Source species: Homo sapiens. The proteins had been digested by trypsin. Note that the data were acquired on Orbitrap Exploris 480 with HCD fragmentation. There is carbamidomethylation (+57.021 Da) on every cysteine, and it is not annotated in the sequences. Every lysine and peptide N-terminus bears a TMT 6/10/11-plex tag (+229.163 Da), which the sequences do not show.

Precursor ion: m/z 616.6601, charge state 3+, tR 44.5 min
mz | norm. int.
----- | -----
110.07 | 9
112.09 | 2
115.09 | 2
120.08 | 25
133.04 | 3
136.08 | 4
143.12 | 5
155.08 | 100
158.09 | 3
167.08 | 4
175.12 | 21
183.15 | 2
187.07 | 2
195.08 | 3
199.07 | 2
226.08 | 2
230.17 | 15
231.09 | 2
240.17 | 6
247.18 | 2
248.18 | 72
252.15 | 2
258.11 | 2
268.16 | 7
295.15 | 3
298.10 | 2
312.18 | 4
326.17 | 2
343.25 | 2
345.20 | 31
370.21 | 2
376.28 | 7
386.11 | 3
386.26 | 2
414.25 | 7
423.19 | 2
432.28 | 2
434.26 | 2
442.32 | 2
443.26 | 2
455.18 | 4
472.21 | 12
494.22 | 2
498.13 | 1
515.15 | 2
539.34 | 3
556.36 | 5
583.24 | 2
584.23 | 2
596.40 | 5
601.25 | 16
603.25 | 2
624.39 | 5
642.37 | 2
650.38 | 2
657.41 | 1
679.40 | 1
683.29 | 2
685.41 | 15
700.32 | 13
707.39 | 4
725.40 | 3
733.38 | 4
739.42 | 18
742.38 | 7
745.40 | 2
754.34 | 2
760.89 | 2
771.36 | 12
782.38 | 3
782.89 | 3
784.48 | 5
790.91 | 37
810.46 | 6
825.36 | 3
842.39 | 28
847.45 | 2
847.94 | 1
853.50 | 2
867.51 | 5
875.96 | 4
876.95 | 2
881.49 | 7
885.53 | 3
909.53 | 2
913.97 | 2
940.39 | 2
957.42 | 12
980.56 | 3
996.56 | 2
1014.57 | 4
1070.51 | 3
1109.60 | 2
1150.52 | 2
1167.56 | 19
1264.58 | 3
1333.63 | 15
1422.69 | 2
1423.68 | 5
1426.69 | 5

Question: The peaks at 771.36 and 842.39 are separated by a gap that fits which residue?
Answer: A difference of 71.03 is observed; it matches alanine (A), residue mass 71.04.

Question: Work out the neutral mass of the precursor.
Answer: 1846.958 Da, the result of (m/z minus 1.00728) times 3.

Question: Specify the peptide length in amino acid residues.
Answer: The peptide has 15 residues.

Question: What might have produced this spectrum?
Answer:
  PGIPSPLDAAVECHR | 0.99

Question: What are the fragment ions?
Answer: 175.12 -> y1+, 312.18 -> y2+, 472.21 -> y3+, 601.25 -> y4+, 700.32 -> y5+, 771.36 -> y6+, 842.39 -> y7+, 957.42 -> y8+, 1070.51 -> y9+, 1167.56 -> y10+, 158.09 -> y1-NH3+, 295.15 -> y2-NH3+, 455.18 -> y3-NH3+, 583.24 -> y4-H2O+, 584.23 -> y4-NH3+, 683.29 -> y5-NH3+, 754.34 -> y6-NH3+, 825.36 -> y7-NH3+, 940.39 -> y8-NH3+, 1333.63 -> y12-H2O+, 258.11 -> internal DAA, 268.16 -> internal GIP, 326.17 -> internal PLD, 110.07 -> H immonium, 112.09 -> R-NH3 immonium, 133.04 -> C(cam) immonium, 230.17 -> tag ion

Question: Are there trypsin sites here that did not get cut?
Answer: Zero missed sites.

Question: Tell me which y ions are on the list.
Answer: y1, y2, y3, y4, y5, y6, y7, y8, y9 and y10.

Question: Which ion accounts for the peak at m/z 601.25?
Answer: m/z 601.25, ion y4+, the last 4 residues (ECHR), charge 1+.